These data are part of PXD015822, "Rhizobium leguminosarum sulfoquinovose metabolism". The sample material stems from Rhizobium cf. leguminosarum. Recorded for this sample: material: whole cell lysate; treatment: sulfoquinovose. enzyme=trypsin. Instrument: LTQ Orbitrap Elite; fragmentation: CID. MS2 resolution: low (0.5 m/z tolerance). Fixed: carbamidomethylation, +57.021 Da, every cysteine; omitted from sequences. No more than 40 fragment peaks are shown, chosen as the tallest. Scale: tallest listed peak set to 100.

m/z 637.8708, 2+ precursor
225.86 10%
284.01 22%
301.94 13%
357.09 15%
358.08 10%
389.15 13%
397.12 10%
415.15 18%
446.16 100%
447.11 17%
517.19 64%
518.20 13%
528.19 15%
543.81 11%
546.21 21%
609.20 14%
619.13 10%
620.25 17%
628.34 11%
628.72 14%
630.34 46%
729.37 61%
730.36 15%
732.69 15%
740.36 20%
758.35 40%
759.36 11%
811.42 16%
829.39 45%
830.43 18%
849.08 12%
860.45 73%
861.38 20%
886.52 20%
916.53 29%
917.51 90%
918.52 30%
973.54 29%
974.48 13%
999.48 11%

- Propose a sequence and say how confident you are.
  STLLMVLAGLEK - 99%

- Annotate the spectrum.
  284.01: b(3)-H2O | 389.15: y(3) | 397.12: b(4)-H2O | 415.15: b(4) | 446.16: y(4) | 447.11: y(4)+i | 517.19: y(5) | 528.19: b(5)-H2O | 543.81: y(10)²⁺ | 546.21: b(5) | 628.72: parent-H2O²⁺ | 630.34: y(6) | 729.37: y(7) | 730.36: y(7)+i | 740.36: b(7)-H2O | 758.35: b(7) | 759.36: b(7)+i | 811.42: b(8)-H2O | 829.39: b(8) | 830.43: b(8)+i | 860.45: y(8) | 861.38: y(8)+i | 886.52: b(9) | 973.54: y(9) | 974.48: y(9)+i | 999.48: b(10)